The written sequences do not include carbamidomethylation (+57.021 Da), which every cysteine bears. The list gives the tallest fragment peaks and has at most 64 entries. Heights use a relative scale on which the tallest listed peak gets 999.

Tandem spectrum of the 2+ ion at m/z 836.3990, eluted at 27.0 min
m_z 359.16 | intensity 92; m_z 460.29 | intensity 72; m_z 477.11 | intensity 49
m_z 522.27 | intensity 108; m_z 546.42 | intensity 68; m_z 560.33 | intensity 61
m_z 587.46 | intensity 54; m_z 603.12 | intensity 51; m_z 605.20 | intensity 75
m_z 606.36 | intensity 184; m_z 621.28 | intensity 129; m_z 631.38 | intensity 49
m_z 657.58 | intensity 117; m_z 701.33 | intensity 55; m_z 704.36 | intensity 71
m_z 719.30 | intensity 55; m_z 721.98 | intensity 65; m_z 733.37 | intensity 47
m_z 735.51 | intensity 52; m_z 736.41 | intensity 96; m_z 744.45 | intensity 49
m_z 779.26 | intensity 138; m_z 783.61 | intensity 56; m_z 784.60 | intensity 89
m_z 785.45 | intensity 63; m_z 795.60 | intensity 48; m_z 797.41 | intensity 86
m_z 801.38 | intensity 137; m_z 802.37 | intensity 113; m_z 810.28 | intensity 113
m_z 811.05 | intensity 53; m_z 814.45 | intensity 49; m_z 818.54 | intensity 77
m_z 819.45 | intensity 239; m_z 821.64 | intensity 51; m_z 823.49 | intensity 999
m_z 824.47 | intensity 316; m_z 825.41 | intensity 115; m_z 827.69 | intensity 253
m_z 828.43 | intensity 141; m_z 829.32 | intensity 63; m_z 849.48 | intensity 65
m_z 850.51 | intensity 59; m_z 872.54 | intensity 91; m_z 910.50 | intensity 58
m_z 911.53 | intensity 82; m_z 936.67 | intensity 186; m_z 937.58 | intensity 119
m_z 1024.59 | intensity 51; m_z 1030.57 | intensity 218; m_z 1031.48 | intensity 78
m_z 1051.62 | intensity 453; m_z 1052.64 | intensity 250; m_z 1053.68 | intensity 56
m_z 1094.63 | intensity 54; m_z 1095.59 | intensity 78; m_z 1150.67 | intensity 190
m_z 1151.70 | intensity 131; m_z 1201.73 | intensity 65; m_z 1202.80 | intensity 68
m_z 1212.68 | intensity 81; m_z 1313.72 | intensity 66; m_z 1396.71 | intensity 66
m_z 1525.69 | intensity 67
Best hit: DNEYVDIPHEALEK
Match confidence: confident
PTMs: none | Formula: C73H110N18O27 | Theoretical neutral mass: 1670.7788 Da | Precursor mass error: +2.8 ppm | Intensity explained: 55% | Precursor neutral mass: 1670.783 Da
Annotated peaks: 460.29 = y4, 823.49 = y7, 936.67 = y8, 1051.62 = y9, 1150.67 = y10, 1313.72 = y11, 657.58 = y11^2, 721.98 = y12^2, 779.26 = y13^2, 359.16 = b3, 522.27 = b4, 621.28 = b5, 736.41 = b6, 849.48 = b7, 1212.68 = b10, 1396.71 = b12, 1525.69 = b13, 719.30 = b6-NH3, 827.69 = precursor-H2O^2, 824.47 = y7 iso1, 937.58 = y8 iso1, 1052.64 = y9 iso1, 1151.70 = y10 iso1

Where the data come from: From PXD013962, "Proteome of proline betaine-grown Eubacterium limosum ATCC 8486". The analysed material came from Eubacterium limosum. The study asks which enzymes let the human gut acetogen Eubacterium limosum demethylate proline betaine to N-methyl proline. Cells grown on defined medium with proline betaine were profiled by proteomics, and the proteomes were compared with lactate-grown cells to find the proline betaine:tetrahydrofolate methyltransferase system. Recorded for this sample: strain: ATCC 8486; material: cells; medium: defined medium with 50 mM proline betaine; treatment: growth substrate proline betaine. Digestion enzyme: trypsin. The peptides were measured on Orbitrap Fusion. MS2 resolution: low (0.5 m/z tolerance).